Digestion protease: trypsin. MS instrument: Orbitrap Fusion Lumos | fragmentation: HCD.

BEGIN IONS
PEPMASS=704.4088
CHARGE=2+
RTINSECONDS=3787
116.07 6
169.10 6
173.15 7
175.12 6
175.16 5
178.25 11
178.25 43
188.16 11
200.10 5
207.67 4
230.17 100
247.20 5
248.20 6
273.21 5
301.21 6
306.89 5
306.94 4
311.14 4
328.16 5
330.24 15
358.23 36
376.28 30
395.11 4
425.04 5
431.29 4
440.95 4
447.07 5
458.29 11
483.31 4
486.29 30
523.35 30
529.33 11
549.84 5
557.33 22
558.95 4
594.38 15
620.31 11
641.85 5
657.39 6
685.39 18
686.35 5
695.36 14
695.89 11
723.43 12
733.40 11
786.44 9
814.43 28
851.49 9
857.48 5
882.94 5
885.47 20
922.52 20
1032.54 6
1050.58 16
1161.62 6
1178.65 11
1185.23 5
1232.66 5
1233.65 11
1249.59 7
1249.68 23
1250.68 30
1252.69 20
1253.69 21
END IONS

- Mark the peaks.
  y1 376.28
y2 523.35
y3 594.38
y4 723.43
y5 851.49
y6 922.52
y7 1050.58
b1 358.23
b2 486.29
b3 557.33
b4 685.39
b5 814.43
b6 885.47
b7 1032.54
a1 330.24
a2 458.29
a3 529.33
a4 657.39
a5 786.44
a6 857.48
precursor-17^2 695.89
int(QA) 200.10
int(QAQ) 328.16
intact tag 230.17

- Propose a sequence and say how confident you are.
  1) (tmt)-QQAQEAFK(tmt) (confidence 99%)

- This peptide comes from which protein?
  YdjG (Dhaf_3076, B8G038), residues 115 to 122.

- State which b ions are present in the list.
  b1, b2, b3, b4, b5, b6 and b7.

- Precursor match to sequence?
  Taking 704.4035 as the calculated m/z, the error equals +7.6 ppm.